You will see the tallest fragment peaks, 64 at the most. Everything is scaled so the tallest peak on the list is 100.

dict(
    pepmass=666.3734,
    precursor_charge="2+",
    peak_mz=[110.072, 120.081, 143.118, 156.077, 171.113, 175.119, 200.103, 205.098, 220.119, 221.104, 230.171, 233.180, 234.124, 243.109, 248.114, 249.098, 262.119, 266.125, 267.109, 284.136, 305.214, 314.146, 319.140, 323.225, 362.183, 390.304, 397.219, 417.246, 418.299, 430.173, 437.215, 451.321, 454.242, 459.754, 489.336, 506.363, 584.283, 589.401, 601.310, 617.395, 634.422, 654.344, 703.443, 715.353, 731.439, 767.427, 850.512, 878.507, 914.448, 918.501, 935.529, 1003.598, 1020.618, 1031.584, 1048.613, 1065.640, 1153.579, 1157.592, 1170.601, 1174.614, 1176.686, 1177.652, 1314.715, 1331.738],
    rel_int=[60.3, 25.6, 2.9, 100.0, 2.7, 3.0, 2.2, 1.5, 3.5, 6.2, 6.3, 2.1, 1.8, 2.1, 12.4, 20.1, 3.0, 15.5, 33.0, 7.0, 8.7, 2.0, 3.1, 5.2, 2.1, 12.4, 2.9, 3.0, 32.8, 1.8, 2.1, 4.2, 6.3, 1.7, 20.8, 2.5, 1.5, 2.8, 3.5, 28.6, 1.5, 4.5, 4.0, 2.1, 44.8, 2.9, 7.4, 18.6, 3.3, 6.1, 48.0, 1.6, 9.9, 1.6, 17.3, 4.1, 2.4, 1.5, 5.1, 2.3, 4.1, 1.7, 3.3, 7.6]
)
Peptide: (tmtpro)-IAQNFGLQH
Conf.: firm, 99%
Bonds covered: 8 of 8
Species: Homo sapiens
Precursor neutral mass: 1330.732 Da
Specificity: one end was not made by the enzyme
Fragment matches: 156.077 [y1]; 110.072 [imm(H)]; 935.529 [b6]; 731.439 [b4]; 267.109 [y2-NH3]; 418.299 [b1]; 617.395 [b3]; 120.081 [imm(F)]; 489.336 [b2]; 878.507 [b5]; 1048.613 [b7]; 266.125 [y2-H2O]; 390.304 [a1]; 1020.618 [a7]; 305.214 [cleaved tag]; 1331.738 [p]; 850.512 [a5]; 284.136 [y2]; 454.242 [y4]; 918.501 [b6-NH3]; 703.443 [a4]; 601.310 [y5]; 914.448 [y8]; 319.140 [internal NFG]; 262.119 [internal NF]; 397.219 [y3]; 143.118 [internal GL-CO]; 589.401 [a3]; 171.113 [internal GL]; 200.103 [internal AQ]; 715.353 [y6]; 243.109 [internal QN]; 437.215 [y4-NH3]; 314.146 [internal AQN]; 234.124 [internal NF-CO]; 1031.584 [b7-NH3]; 205.098 [internal FG]; 584.283 [y5-NH3]

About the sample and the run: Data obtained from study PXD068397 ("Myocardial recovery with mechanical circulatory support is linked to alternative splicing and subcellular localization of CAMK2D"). Species sampled: Homo sapiens. Digestion: trypsin. Measured on Q Exactive HF-X. The software merged each recognised isotope cluster into one peak at charge 1.